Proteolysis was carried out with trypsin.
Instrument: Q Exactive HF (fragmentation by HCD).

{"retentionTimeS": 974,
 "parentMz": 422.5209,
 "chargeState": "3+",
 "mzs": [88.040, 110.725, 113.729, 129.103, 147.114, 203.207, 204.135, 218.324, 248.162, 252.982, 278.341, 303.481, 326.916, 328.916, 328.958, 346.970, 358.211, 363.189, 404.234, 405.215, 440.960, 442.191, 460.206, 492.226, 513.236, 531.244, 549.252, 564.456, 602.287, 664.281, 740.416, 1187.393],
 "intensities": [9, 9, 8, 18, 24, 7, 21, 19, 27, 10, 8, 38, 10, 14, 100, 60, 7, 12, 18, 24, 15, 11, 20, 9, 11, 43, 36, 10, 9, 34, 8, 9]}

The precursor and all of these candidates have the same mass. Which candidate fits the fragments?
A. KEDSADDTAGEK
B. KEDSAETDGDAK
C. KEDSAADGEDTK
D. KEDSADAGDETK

C, which is KEDSAADGEDTK.

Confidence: secure
Peak labels:
m/z 147.114: y1
m/z 248.162: y2
m/z 363.189: y3
m/z 549.252: y5
m/z 664.281: y6
m/z 460.206: b4
m/z 531.244: b5
m/z 602.287: b6
m/z 129.103: y1-H2O
m/z 442.191: b4-H2O
m/z 513.236: b5-H2O
m/z 88.040: imm. D